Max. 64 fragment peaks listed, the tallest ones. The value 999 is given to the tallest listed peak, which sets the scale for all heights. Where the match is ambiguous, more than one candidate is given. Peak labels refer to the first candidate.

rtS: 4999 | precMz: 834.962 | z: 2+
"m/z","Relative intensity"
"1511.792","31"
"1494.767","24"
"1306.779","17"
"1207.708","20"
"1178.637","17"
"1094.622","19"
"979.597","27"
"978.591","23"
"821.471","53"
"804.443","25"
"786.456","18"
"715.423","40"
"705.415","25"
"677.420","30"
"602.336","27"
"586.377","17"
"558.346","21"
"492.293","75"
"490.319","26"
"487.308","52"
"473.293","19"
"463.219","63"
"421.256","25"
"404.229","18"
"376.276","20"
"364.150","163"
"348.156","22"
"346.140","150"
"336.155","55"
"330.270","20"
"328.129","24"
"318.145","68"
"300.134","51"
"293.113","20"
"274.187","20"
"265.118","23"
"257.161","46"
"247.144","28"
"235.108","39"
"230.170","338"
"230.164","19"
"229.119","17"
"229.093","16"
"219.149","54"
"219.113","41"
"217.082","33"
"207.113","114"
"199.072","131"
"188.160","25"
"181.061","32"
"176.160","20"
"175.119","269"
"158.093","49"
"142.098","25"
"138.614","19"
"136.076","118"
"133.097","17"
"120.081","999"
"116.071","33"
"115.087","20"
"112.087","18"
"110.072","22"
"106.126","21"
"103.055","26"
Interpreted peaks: Imm-F (120.081), cleaved tag (230.170), y1 (175.119), b3 (364.150), b3-H2O (346.140), b2-H2O (199.072), internal SF-CO (207.113), y4 (492.293), b4 (463.219), a3 (336.155), internal FV-CO (219.149), internal K(tmt)E (487.308), y1-NH3 (158.093), y2-NH3 (257.161), internal AF (219.113), internal LDK(tmt)E (715.423), internal SF (235.108), b2 (217.082), internal FV (247.144), y6 13C (979.597), internal DK(tmt)E (602.336), y3 (421.256), internal K(tmt)EAF (705.415), y6 (978.591), internal EAF (348.156), internal K(tmt)EA (558.346), y2 (274.187), internal DK(tmt) (473.293), Imm-R-NH3 (112.087), y3-NH3 (404.229), internal LDK(tmt) (586.377), internal LD (229.119)
Proposed sequence: (ac)-SSFVLDK(tmt)EAFVR
Confidence in the match: 99%
Other contenders: nothing close
PTMs: acetylation on the N-terminus and a TMT 6/10/11-plex tag on K7
Molecular formula: C74[13C]4H122N17[15N]O22
Monoisotopic mass: 1667.9086 Da
Explained intensity: 77%
Protein: FACT complex subunit spt16 (dre4, Q8IRG6)
Location: 2-13
Neutral mass: 1667.909 Da
Residues whose order the peaks leave open: S1-S2, L5-D6, K7-E8

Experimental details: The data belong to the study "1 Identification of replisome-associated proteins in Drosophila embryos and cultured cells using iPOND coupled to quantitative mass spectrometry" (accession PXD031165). The origin of the sample is Drosophila melanogaster. Conditions of this sample: material: whole embryos; time: 3-5 h after egg laying (post-MZT); extract: iPOND streptavidin pull-down of EdU-labelled nascent chromatin; multiplexed conditions: EdU pulse and thymidine chase replicates. Digestion protease: trypsin. The peptide ions were fragmented by HCD.